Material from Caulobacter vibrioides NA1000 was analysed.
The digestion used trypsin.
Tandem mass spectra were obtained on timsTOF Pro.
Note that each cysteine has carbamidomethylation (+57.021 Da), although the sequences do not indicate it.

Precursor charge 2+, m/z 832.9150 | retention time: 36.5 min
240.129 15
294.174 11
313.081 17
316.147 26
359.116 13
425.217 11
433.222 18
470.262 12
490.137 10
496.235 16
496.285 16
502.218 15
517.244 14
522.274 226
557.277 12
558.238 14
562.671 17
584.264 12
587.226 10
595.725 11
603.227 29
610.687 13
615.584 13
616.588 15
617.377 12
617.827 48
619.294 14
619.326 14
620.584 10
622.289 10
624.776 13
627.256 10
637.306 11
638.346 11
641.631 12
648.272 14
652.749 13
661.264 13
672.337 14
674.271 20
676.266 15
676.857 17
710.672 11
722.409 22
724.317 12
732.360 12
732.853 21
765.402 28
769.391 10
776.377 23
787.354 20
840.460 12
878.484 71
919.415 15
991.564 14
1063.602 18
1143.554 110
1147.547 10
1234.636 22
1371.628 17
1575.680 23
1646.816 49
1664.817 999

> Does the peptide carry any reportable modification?
None to report.

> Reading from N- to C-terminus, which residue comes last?
Lysine, K.

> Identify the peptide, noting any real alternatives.
LSDDGDALIKDPMFK
Est. probability: 99%

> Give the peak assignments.
mz,ion
1664.817,parent
522.274,y4
1143.554,b11
878.484,y7
617.827,y11++
603.227,b6
765.402,y6
316.147,b3
776.377,y14++
1234.636,y11
732.853,y13++
787.354,b8
674.271,b7
1371.628,b13
496.285,y8++
619.294,y5-H2O
991.564,y8
425.217,y3
637.306,y5

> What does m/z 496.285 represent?
m/z 496.285 corresponds to y8++, i.e. the last 8 residues (LIKDPMFK), charge 2+.

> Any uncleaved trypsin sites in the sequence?
Cleavage did not occur after K10; the total is 1.

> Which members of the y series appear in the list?
y3, y4, y5, y6, y7, y8, y11, y13 and y14.